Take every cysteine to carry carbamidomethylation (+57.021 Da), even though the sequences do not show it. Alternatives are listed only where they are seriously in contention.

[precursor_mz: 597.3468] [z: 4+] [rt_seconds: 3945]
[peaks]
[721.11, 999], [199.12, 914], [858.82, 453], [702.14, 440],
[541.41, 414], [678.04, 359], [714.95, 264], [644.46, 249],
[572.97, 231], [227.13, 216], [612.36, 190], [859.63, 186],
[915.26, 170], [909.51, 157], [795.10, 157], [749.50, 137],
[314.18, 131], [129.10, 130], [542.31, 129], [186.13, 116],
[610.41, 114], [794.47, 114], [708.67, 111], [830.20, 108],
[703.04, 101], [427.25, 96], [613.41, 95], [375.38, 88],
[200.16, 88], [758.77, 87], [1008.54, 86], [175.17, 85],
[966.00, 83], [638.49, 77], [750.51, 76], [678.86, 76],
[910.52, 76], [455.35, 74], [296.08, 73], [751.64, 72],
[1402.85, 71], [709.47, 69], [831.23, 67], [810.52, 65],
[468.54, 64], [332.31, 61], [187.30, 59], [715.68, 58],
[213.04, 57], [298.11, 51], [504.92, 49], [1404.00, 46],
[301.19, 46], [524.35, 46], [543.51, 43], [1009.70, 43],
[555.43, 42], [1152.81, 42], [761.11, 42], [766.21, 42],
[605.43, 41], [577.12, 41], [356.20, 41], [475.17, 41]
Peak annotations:
ion	m/z
y1	175.17
y5	541.41
y6	612.36
y7	749.50
y7^2	375.38
y8	909.51
y8^2	455.35
y9	1008.54
y9^2	504.92
y13	1402.85
y13^2	702.14
y14^2	766.21
y15^2	794.47
y16^2	830.20
y17^2	858.82
y17^3	572.97
y18^2	915.26
y19^2	966.00
y20^3	678.04
y21^3	721.11
y22^3	758.77
b2	227.13
b3	356.20
y4-17	427.25
y5-17	524.35
b16-18^2	810.52
a2	199.12
y19^3 or y12-18^2	644.46
y5 isotope	542.31
y6 isotope	613.41
y7 isotope	750.51
y8 isotope	910.52
y9 isotope	1009.70
y13 isotope	1404.00
Proposed peptide: LIETTLGAGKPLALVCHAPGVLR (near certain)
Mods: only the fixed ones; Calculated mass: 2385.3566 Da; Error: +0.6 ppm; Precursor neutral mass: 2385.358 Da; Residues the ladder does not order: P11-L14, P19-L22

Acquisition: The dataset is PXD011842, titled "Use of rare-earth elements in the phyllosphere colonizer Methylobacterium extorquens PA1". Origin (species): Methylorubrum extorquens PA1. Digestion protease: trypsin. MS2 spectra: HCD, acquired on Orbitrap Fusion. Fragment masses are of low resolution, good to about 0.5 m/z.